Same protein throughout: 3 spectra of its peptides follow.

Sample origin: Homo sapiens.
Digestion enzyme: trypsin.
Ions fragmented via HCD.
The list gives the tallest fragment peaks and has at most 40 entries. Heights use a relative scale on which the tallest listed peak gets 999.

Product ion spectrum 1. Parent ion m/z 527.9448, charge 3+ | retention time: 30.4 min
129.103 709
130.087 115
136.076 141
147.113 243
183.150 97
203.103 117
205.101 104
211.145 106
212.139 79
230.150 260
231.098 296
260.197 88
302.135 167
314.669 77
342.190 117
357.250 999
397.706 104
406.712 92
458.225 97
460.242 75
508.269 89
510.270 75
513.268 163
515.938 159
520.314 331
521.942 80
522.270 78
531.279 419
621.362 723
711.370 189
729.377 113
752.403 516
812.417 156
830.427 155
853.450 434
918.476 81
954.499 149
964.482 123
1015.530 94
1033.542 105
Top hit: TKTEAPTTMTYPLK
Match confidence: 99%
Alternatives: none
Peak annotations:
- y3, 357.250
- y5, 621.362
- y1-H2O, 129.103
- y6, 752.403
- y7, 853.450
- b5, 531.279
- y4, 520.314
- internal TE, 231.098
- b2, 230.150
- y1, 147.113
- b7-H2O, 711.370
- internal TEA, 302.135
- b5-H2O, 513.268
- b8-H2O, 812.417
- b8, 830.427
- y8, 954.499
- imm(Y), 136.076
- internal TT, 203.103
- y1-NH3, 130.087
- b7, 729.377
- internal PL, 211.145
- y9-H2O, 1033.542
- internal PL-CO, 183.150
- b8-H2O²⁺, 406.712
- y2, 260.197
- precursor-H2O³⁺, 521.942
- b2-H2O, 212.139
- precursor-NH3³⁺, 522.270
- b6²⁺, 314.669
- b4, 460.242

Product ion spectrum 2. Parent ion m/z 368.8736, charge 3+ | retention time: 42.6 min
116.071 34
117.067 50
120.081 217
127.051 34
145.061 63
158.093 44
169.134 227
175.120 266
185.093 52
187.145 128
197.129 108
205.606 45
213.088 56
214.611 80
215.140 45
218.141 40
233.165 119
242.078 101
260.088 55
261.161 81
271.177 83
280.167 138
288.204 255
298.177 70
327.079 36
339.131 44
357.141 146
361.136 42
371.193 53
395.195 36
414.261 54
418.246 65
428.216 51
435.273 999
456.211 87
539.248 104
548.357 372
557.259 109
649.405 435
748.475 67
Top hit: GSDPVTIFLR
Match confidence: 99%
Alternatives: none
Peak annotations:
- y3, 435.273
- y5, 649.405
- y4, 548.357
- y1, 175.120
- y2, 288.204
- internal PV-CO, 169.134
- imm(F), 120.081
- b4, 357.141
- internal PVT-H2O, 280.167
- internal TI-CO, 187.145
- internal IF-CO, 233.165
- b6, 557.259
- internal PV, 197.129
- b6-H2O, 539.248
- b3-H2O, 242.078
- b5, 456.211
- y2-NH3, 271.177
- internal IF, 261.161
- internal PVT, 298.177
- y6, 748.475
- y3-NH3, 418.246
- b2, 145.061
- internal DP, 213.088
- b3, 260.088
- y7-H2O²⁺, 414.261
- internal DP-CO, 185.093
- a5, 428.216
- a2, 117.067
- internal TI, 215.140
- b4-H2O, 339.131
- y1-NH3, 158.093
- y3²⁺, 218.141
- b2-H2O, 127.051

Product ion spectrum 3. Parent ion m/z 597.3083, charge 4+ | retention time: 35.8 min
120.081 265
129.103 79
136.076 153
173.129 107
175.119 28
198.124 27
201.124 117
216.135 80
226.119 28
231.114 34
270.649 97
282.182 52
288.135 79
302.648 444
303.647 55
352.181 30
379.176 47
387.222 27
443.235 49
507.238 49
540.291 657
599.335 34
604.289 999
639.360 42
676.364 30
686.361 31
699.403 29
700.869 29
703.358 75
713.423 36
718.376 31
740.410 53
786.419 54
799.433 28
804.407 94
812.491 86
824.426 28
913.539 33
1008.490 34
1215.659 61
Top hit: LSVSKPTVTTGSGYGFTVPQGM[Oxidation]R
Match confidence: 99%
Alternatives: none
Peak annotations:
- y5, 604.289
- y5-CH4SO, 540.291
- y5²⁺, 302.648
- imm(F), 120.081
- imm(Y), 136.076
- b2, 201.124
- a2, 173.129
- y5-CH4SO²⁺, 270.649
- y7, 804.407
- b8, 812.491
- internal SK, 216.135
- y6, 703.358
- b13, 1215.659
- y7-CH4SO, 740.410
- b3-H2O, 282.182
- y4-CH4SO, 443.235
- y4, 507.238
- y3, 379.176
- y6-CH4SO, 639.360
- b7, 713.423
- y9, 1008.490
- b13-H2O²⁺, 599.335
- b9, 913.539
- b15²⁺, 718.376
- y6²⁺, 352.181
- y1, 175.119
- internal PQ, 226.119
- b4, 387.222
- internal PQ-CO, 198.124

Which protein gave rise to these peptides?
V-set and immunoglobulin domain-containing protein 4 (VSIG4, Q9Y279).

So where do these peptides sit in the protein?
GSDPVTIFLR (61-70), LSVSKPTVTTGSGYGFTVPQGMR (138-160), TKTEAPTTMTYPLK (239-252).

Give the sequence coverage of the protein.
Of the 399 residues in the protein, the peptides cover 47, or 12%.